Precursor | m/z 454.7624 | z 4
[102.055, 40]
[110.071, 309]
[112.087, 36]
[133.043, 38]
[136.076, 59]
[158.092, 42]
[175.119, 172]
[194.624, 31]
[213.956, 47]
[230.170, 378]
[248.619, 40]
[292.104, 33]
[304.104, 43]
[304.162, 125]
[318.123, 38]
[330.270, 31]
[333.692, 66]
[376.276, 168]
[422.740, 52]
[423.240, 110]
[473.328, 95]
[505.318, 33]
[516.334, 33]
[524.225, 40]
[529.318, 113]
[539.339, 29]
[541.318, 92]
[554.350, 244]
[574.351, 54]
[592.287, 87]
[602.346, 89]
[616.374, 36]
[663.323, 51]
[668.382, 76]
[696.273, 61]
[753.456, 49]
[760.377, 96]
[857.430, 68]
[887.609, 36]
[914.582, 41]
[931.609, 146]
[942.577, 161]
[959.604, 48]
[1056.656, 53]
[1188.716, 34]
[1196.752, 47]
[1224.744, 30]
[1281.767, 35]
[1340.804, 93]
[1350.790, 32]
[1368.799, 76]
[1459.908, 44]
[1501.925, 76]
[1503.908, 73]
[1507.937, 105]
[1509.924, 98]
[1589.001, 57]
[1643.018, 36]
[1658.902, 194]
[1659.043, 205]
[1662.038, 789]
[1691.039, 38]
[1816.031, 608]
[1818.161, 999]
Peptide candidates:
1. (+229.16)-RSEK(+229.16)PPAGSIC(+57.02)R, 99%
Formula: C71[13C]8H136N22[15N]2O22S
Theoretical neutral mass: 1815.0191 Da
Bond coverage: 8 of 11
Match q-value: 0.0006
From protein: Ribosomal RNA processing protein 1 homolog A (RRP1, P56182)
Protein's organism: Homo sapiens
Measured neutral mass: 1815.020 Da
Order not shown by the fragments: R1-E3, I10-C11
Interpreted peaks:
| m/z | ion |
|---|---|
| 102.055 | immonium E |
| 112.087 | immonium R-NH3 |
| 133.043 | immonium C(cam) |
| 158.092 | y1-NH3+ |
| 175.119 | y1+ |
| 230.170 | intact tag |
| 318.123 | y2-NH3+ |
| 574.351 | a3+ |
| 592.287 | y5+ |
| 602.346 | b3+ |
| 663.323 | y6+ |
| 760.377 | y7+ |
| 857.430 | y8+ |
| 931.609 | a4+ |
| 942.577 | b4-NH3+ |
| 959.604 | b4+ |
| 1056.656 | b5+ |
| 1196.752 | a7+ |
| 1224.744 | b7+ |
| 1281.767 | b8+ |
| 1340.804 | a9+ |
| 1350.790 | b9-H2O+ |
| 1368.799 | b9+ |
| 1816.031 | p+ |

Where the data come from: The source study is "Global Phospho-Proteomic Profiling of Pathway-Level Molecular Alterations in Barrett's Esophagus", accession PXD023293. organism=Homo sapiens. The sample: material: esophageal biopsy; multiplexed: Barrett's esophagus, paired adjacent normal and non-Barrett's control biopsies. Proteins were proteolysed with trypsin. MS instrument: Q Exactive HF-X. The software merged each recognised isotope cluster into one peak at charge 1.